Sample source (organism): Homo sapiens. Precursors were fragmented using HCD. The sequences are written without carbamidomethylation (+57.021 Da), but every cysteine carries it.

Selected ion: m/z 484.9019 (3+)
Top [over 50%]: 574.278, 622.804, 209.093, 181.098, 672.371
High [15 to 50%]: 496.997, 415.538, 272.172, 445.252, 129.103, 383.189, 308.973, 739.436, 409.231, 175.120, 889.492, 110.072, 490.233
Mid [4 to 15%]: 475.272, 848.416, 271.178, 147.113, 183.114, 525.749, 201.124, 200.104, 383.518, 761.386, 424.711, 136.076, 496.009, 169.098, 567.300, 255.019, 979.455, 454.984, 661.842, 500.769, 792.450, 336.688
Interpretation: (-17.03)-QPPPAMSQSHHPR
Chance of being right: 99%
Runners-up: none
Elemental formula: C62H93N21O18S; Monoisotopic mass: 1451.6728 Da; Error: +7.6 ppm; Share of listed intensity explained: 61%; From protein: Mitogen-activated protein kinase kinase kinase 13 (MAP3K13, O43283); Location: 643-655; Taxon: Homo sapiens; Measured neutral mass: 1451.684 Da; Order not shown by the fragments: Q1-P2, Q8-H10
Peaks accounted for:
574.278: y10++
622.804: y11++
209.093: b2+
181.098: a2+
415.538: y11+++
272.172: y2+
383.189: y10+++
409.231: y3+
175.120: y1+
110.072: H immonium
490.233: y8++
848.416: y7+
525.749: y9++
761.386: y6+
424.711: y7++
169.098: PA internal
979.455: y8+